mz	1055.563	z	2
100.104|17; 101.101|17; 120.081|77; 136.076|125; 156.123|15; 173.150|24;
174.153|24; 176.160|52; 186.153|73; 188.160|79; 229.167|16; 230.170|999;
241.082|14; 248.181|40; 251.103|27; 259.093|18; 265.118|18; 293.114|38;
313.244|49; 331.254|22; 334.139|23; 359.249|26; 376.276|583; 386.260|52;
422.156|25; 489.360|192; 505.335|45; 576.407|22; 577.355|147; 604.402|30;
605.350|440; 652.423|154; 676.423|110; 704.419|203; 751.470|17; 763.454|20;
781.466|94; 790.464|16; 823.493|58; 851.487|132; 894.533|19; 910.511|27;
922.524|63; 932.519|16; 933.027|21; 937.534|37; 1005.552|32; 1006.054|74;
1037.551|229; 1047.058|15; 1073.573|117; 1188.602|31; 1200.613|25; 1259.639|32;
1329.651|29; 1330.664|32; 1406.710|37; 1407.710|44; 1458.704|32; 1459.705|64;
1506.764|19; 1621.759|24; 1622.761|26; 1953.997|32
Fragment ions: {"cleaved tag": 230.170, "y1": 376.276, "b2": 605.350, "b6": 1037.551, "b3": 704.419, "y2": 489.360, "y3": 652.423, "a2": 577.355, "b4": 851.487, "imm(Y)": 136.076, "y6": 1073.573, "a3": 676.423, "y4": 781.466, "imm(F)": 120.081, "b5": 922.524, "a4": 823.493, "y9 13C": 1407.710, "internal YE": 293.114, "y9": 1406.710, "b8 13C": 1330.664, "b9": 1458.704, "y8": 1259.639, "y7": 1188.602, "b8": 1329.651, "y5": 910.511, "b10 13C": 1622.761, "y1-17": 359.249, "b7": 1200.613, "internal YEE": 422.156, "b10": 1621.759, "internal FAD": 334.139, "y4-18": 763.454, "a5": 894.533, "internal YE-28": 265.118, "internal EE": 259.093, "prec-17^2": 1047.058, "internal EE-18": 241.082}
Ranked matches: {"(+229.16)-FK(+100.02)VFADYEEYIK(+229.16)": 0.90}
Formula: C96[13C]8H150N16[15N]2O28; Protein's organism: Mus musculus

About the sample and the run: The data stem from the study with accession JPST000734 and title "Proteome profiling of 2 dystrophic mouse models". The biological source of the sample is Mus musculus. Sample conditions: strain: C57BL/6 background; material: tibialis anterior muscle; health: mixed: healthy and Duchenne muscular dystrophy models; time: 80 weeks of age; multiplexed genotypes: wild type, mdx, mdx52 (3 mice each); fraction: IEF fraction 22. The protease here was trypsin. Instrument and fragmentation method: Q Exactive, HCD.